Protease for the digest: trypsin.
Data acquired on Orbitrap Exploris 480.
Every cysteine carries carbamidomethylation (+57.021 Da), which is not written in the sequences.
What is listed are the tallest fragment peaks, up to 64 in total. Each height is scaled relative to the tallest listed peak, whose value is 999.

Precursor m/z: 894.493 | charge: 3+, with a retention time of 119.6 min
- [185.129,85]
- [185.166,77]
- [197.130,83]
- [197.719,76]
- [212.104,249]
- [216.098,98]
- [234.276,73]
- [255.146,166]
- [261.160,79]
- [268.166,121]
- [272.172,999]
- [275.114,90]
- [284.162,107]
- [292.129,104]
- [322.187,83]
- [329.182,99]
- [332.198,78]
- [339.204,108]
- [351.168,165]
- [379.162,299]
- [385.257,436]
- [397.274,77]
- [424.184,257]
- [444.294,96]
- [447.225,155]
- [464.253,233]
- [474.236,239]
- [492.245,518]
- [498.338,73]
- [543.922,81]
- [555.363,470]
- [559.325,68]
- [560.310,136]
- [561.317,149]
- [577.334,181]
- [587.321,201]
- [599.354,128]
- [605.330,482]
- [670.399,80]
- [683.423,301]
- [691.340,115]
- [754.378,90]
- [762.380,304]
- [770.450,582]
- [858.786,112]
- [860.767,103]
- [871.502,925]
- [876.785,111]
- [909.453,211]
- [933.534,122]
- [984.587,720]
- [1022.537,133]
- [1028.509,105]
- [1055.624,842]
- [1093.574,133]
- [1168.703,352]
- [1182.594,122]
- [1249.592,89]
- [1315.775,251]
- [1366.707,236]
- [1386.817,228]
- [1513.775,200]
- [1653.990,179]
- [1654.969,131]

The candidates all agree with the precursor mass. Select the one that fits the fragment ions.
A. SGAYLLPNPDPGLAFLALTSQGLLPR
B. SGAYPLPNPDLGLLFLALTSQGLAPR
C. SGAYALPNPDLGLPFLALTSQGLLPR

The answer is A. b and y ions that find a matching peak: 22 for A, 5 for B and 15 for C.

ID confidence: 0.99
Ion assignments:
m/z 185.129: int(LA)
m/z 212.104: int(PN)
m/z 216.098: b3
m/z 255.146: y2-NH3
m/z 261.160: int(FL)
m/z 268.166: int(PGL)
m/z 272.172: y2
m/z 292.129: int(GAY)
m/z 332.198: int(LAF)
m/z 339.204: int(PGLA)
m/z 351.168: a4
m/z 379.162: b4
m/z 385.257: y3
m/z 424.184: int(PNPD)
m/z 464.253: a5
m/z 474.236: b5-H2O
m/z 492.245: b5
m/z 498.338: y4
m/z 555.363: y5
m/z 577.334: a6
m/z 587.321: b6-H2O
m/z 599.354: int(PGLAFL)
m/z 605.330: b6
m/z 683.423: y6
m/z 770.450: y7
m/z 871.502: y8
m/z 933.534: y18^2+
m/z 984.587: y9
m/z 1028.509: b10
m/z 1055.624: y10
m/z 1168.703: y11
m/z 1182.594: b12
m/z 1315.775: y12
m/z 1366.707: b14
m/z 1386.817: y13
m/z 1513.775: b15
m/z 1653.990: y16